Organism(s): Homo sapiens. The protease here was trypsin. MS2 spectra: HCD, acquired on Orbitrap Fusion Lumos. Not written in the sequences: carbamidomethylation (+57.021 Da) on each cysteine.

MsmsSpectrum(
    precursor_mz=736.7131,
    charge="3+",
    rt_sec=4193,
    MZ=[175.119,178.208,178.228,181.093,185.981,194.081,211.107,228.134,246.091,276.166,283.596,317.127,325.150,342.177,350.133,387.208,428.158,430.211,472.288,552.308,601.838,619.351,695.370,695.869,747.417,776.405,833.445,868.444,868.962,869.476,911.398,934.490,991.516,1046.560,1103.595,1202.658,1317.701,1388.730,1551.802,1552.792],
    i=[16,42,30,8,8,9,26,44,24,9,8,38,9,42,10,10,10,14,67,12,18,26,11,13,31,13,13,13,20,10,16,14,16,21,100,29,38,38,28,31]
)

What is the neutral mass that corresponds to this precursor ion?
2207.117 Da, obtained as 3 × (m/z − 1.00728).

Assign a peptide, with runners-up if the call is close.
* VQNMALYADVGGK[+114.0429]QFPVTR - near certain

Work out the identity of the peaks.
y9 = 1103.595, y4 = 472.288, b2 = 228.134, b3 = 342.177, y11 = 1317.701, internal-NMA = 317.127, y12 = 1388.730, y13 isotope = 1552.792, y6 = 747.417, y10 = 1202.658, y13 = 1551.802, b2-NH3 = 211.107, y5 = 619.351, internal-NM = 246.091, y8 = 1046.560, y10^2+ = 601.838, y1 = 175.119, internal-NMAL = 430.211, y13^2+ = 776.405, y15^2+ = 868.444, y9^2+ = 552.308, internal-YAD = 350.133, y2 = 276.166, b3-NH3 = 325.150

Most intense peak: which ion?
m/z 1103.595 is identified as y9, representing the last 9 residues (GGKQFPVTR), charge 1+.